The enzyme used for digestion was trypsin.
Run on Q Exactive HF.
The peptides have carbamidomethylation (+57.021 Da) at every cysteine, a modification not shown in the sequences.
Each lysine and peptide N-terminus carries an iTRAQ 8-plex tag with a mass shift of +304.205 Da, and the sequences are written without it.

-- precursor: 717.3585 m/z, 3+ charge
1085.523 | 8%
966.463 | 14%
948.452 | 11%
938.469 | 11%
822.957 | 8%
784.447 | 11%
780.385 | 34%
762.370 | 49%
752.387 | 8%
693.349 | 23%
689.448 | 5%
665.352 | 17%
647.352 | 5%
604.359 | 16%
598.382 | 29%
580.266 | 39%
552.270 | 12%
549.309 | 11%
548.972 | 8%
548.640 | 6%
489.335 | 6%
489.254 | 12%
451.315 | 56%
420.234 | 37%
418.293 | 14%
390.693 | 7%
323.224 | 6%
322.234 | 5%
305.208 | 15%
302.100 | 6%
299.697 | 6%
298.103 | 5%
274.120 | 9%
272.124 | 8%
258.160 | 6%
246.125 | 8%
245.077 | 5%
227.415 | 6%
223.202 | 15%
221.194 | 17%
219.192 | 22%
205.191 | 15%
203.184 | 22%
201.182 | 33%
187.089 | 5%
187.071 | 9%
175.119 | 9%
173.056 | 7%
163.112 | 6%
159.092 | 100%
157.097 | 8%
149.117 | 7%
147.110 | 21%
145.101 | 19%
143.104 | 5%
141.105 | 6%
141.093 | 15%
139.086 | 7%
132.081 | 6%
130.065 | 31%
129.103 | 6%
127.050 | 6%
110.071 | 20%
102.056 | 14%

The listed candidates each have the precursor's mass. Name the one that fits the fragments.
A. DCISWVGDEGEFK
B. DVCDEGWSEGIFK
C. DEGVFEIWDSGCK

The answer is A. Matches (b and y ions) = 10 for A, 4 for B and 2 for C.

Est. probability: 0.99
Fragment matches:
ion	m/z
y1	451.315
y2	598.382
y2^2	299.697
y4	784.447
y7	1085.523
b1	420.234
b2	580.266
b3	693.349
b4	780.385
b5	966.463
b4-H2O	762.370
b5-H2O	948.452
a2	552.270
a3	665.352
a4	752.387
a5	938.469
internal VG-CO	129.103
internal VG	157.097
internal GD	173.056
internal EG	187.071
internal DE	245.077
internal CI-CO	246.125
internal VGD	272.124
internal CI	274.120
imm. E	102.056
imm. W	159.092
intact tag	305.208